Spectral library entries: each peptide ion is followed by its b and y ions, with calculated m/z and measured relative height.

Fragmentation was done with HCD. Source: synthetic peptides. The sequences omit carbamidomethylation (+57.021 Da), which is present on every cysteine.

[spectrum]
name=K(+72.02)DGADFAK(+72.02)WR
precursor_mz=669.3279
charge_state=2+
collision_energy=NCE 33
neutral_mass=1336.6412
m/z  интенсивность [%]  отнесение
175.12  33  y_1+
316.15  7  b_2+
361.20  5  y_2+
373.17  10  b_3+
489.23  3  b_8++
561.31  4  y_3+
569.27  100  y_9++
632.35  6  y_4+
779.42  8  y_5+
894.45  8  y_6+
965.48  3  y_7+
977.46  3  b_8+
1022.51  9  y_8+
1137.53  5  y_9+

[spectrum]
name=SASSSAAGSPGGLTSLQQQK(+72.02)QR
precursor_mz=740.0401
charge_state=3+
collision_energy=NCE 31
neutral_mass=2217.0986
m/z  интенсивность [%]  отнесение
159.08  62  b_2+
175.12  70  y_1+
246.11  29  b_3+
303.18  51  y_2+
316.18  9  y_4++
333.14  18  b_4+
444.24  13  y_6++
491.21  17  b_6+
500.78  9  y_7++
503.29  70  y_3+
544.30  5  y_8++
562.25  13  b_7+
619.27  3  b_8+
631.35  51  y_4+
706.30  6  b_9+
756.91  63  y_13++
759.41  84  y_5+
800.43  2  y_14++
803.35  1  b_10+
828.94  5  y_15++
860.37  2  b_11+
864.46  6  y_16++
887.47  100  y_6+
899.97  4  y_17++
917.40  16  b_12+
1000.55  27  y_7+
1030.48  15  b_13+
1087.59  39  y_8+
1131.53  1  b_14+
1188.63  41  y_9+
1301.72  8  y_10+
1358.74  9  y_11+
1415.76  5  y_12+
1512.81  8  y_13+

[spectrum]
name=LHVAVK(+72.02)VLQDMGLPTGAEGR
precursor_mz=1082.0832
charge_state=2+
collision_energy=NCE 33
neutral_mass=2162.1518
m/z  интенсивность [%]  отнесение
175.12  8  y_1+
232.14  14  y_2+
251.15  100  b_2+
350.22  71  b_3+
421.26  39  b_4+
432.22  5  y_4+
489.24  5  y_5+
520.32  24  b_5+
590.29  4  y_6+
687.34  46  y_7+
720.44  35  b_6+
800.43  5  y_8+
819.51  22  b_7+
857.45  19  y_9+
932.59  7  b_8+
988.49  48  y_10+
1103.52  21  y_11+
1231.57  27  y_12+
1344.66  45  y_13+
1443.73  33  y_14+
1643.84  30  y_15+
1742.91  14  y_16+
1813.95  31  y_17+
1913.02  11  y_18+

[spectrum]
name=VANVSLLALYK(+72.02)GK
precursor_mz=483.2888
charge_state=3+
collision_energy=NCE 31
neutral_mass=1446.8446
m/z  интенсивность [%]  отнесение
147.11  7  y_1+
171.11  10  b_2+
202.63  1  y_3++
204.13  20  y_2+
284.16  8  y_4++
285.16  14  b_3+
340.70  5  y_5++
376.22  1  y_6++
384.22  9  b_4+
404.25  52  y_3+
432.76  1  y_7++
471.26  5  b_5+
567.31  100  y_4+
584.34  13  b_6+
622.87  1  b_11++
651.38  1  b_12++
680.40  53  y_5+
697.42  10  b_7+
751.43  58  y_6+
768.46  5  b_8+
864.52  8  y_7+
881.55  1  b_9+
977.60  1  y_8+
1044.61  1  b_10+
1064.64  5  y_9+

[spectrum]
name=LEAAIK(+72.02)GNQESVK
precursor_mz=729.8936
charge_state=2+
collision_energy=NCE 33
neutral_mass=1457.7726
m/z  интенсивность [%]  отнесение
147.11  1  y_1+
243.13  4  b_2+
381.19  3  y_7++
385.21  73  b_4+
481.25  6  y_8++
498.29  19  b_5+
537.79  3  y_9++
698.41  3  b_6+
761.38  100  y_7+
961.49  76  y_8+
1074.58  86  y_9+
1312.67  1  b_12+

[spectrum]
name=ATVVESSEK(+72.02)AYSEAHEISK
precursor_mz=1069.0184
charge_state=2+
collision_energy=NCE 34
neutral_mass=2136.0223
m/z  интенсивность [%]  отнесение
147.11  12  y_1+
173.09  38  b_2+
234.14  56  y_2+
272.16  100  b_3+
347.23  29  y_3+
371.23  54  b_4+
476.27  44  y_4+
500.27  23  b_5+
587.30  6  b_6+
613.33  80  y_5+
684.37  64  y_6+
732.35  9  y_12++
803.38  16  b_8+
813.41  28  y_7+
819.39  6  y_14++
900.44  83  y_8+
933.44  5  y_16++
1063.51  92  y_9+
1134.54  94  y_10+
1334.66  62  y_11+
1463.70  29  y_12+
1550.73  40  y_13+
1637.77  64  y_14+
1766.81  43  y_15+
1865.88  13  y_16+

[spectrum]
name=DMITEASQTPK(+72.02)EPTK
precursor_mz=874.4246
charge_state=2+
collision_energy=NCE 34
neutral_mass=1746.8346
m/z  интенсивность [%]  отнесение
147.11  15  y_1+
247.07  80  b_2+
248.16  8  y_2+
345.21  61  y_3+
360.16  22  b_3+
461.21  16  b_4+
474.26  15  y_4+
661.29  9  b_6+
674.37  7  y_5+
771.42  100  y_6+
872.47  38  y_7+
1000.53  9  y_8+
1087.56  46  y_9+
1158.60  33  y_10+
1287.64  19  y_11+
1388.69  35  y_12+

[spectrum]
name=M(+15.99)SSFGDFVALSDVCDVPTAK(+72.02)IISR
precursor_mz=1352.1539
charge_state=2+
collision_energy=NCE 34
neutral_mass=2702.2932
m/z  интенсивность [%]  отнесение
175.12  18  y_1+
235.07  34  b_2+
262.15  17  y_2+
322.11  6  b_3+
375.24  17  y_3+
488.32  21  y_4+
641.22  10  b_6+
688.44  14  y_5+
759.47  9  y_6+
788.29  5  b_7+
860.52  4  y_7+
887.36  4  b_8+
957.57  100  y_8+
958.40  3  b_9+
1032.05  3  y_18++
1056.64  63  y_9+
1171.67  13  y_10+

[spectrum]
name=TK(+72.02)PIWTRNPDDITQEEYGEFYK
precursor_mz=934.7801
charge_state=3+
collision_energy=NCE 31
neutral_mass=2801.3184
m/z  интенсивность [%]  отнесение
147.11  12  y_1+
302.17  98  b_2+
310.18  20  y_2+
399.22  7  b_3+
457.24  23  y_3+
468.21  1  y_7++
478.27  1  b_7++
512.31  1  b_4+
532.73  1  y_8++
586.29  4  y_4+
643.31  20  y_5+
698.39  2  b_5+
698.85  2  b_11++
755.39  3  b_12++
761.34  3  y_12++
806.37  20  y_6+
867.38  1  y_14++
924.40  1  y_15++
955.54  1  b_7+
998.98  1  b_16++
1002.45  8  y_16++
1052.98  7  y_17++
1064.46  15  y_8+
1069.58  3  b_8+
1080.52  3  b_17++
1146.02  8  y_18++
1192.52  7  y_9+
1202.56  1  y_19++
1247.08  1  b_20++
1251.08  100  y_20++
1281.66  1  b_10+
1293.56  13  y_10+
1396.69  4  b_11+
1406.65  8  y_11+
1509.77  1  b_12+
1521.67  8  y_12+
1636.70  1  y_13+
1733.75  2  y_14+
1847.80  1  y_15+

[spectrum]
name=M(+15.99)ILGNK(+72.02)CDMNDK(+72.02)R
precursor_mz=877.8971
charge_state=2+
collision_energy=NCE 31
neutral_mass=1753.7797
m/z  интенсивность [%]  отнесение
175.12  63  y_1+
261.13  67  b_2+
374.21  51  b_3+
375.24  100  y_2+
431.23  1  b_4+
490.26  4  y_3+
505.71  5  y_7++
545.28  4  b_5+
604.30  26  y_4+
735.35  13  y_5+
745.39  4  b_6+
850.37  18  y_6+
1381.58  11  y_10+

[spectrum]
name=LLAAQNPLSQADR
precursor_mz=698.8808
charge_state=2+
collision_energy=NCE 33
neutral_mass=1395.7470
m/z  интенсивность [%]  отнесение
175.12  21  y_1+
227.18  40  b_2+
290.15  4  y_2+
298.21  25  b_3+
361.18  7  y_3+
369.25  6  b_4+
393.71  5  y_7++
450.73  2  y_8++
489.24  6  y_4+
497.31  2  b_5+
576.27  17  y_5+
611.35  3  b_6+
689.36  5  y_6+
786.41  100  y_7+
900.45  52  y_8+
1028.51  31  y_9+
1099.55  30  y_10+
1170.59  43  y_11+
1283.67  1  y_12+

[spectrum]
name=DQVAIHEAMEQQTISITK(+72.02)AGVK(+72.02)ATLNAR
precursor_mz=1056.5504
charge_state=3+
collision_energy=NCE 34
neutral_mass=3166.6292
m/z  интенсивность [%]  отнесение
175.12  21  y_1+
244.09  19  b_2+
246.16  6  y_2+
343.16  8  b_3+
360.20  15  y_3+
414.20  8  b_4+
473.28  12  y_4+
527.28  3  b_5+
574.33  14  y_5+
626.78  4  b_11++
645.37  34  y_6+
664.34  5  b_6+
690.81  5  b_12++
741.34  8  b_13++
793.38  9  b_7+
845.48  36  y_7+
864.42  15  b_8+
944.55  13  y_8+
995.46  16  b_9+
1001.57  100  y_9+
1048.52  7  b_18++
1072.61  63  y_10+
1124.50  24  b_10+
1162.08  5  b_21++
1252.56  21  b_11+
1272.73  26  y_11+
1373.77  36  y_12+
1380.62  12  b_12+
1481.67  5  b_13+
1486.86  7  y_13+
1573.89  21  y_14+
1594.75  6  b_14+
1681.79  5  b_15+
1895.92  4  b_17+